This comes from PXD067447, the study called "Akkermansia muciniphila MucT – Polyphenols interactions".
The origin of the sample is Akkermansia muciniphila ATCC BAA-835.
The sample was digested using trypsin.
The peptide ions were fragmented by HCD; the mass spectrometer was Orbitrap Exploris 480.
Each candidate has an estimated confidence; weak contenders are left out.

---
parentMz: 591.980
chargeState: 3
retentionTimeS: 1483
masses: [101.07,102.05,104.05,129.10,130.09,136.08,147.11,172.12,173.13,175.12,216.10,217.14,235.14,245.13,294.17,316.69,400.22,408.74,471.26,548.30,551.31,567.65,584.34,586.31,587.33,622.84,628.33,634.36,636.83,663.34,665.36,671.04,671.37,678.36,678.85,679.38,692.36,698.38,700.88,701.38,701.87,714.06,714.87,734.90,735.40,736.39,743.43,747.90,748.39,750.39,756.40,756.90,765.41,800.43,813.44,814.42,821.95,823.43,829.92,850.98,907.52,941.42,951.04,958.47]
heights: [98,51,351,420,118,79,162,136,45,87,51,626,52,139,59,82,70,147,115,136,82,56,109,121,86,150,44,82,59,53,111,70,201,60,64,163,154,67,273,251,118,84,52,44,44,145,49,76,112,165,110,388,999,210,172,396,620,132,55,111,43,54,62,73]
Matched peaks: 147.11 -> y1, 408.74 -> y7^2+, 551.31 -> y9^2+, 665.36 -> y11^2+, 700.88 -> y12^2+, 765.41 -> y13^2+, 821.95 -> y14^2+, 548.30 -> y14^3+, 245.13 -> b2, 958.47 -> b8, 714.87 -> b12^2+, 750.39 -> b13^2+, 814.42 -> b14^2+, 129.10 -> y1-H2O, 130.09 -> y1-NH3, 400.22 -> y7-NH3^2+, 692.36 -> y12-NH3^2+, 756.40 -> y13-H2O^2+, 756.90 -> y13-NH3^2+, 813.44 -> y14-NH3^2+, 217.14 -> a2, 586.31 -> p-NH3^3+, 101.07 -> immonium Q, 102.05 -> immonium E, 104.05 -> immonium M
Sequence: MLEAVEREIRSNAQK (prob. 99%)
PTMs: none | Molecular formula: C73H128N24O25S | Explained intensity: 63% | Backbone bonds with an ion: 9 of 14 | From protein: Tetratricopeptide repeat protein (Amuc_0965, B2UQR2) | Taxon: Akkermansia muciniphila | Neutral mass: 1772.918 Da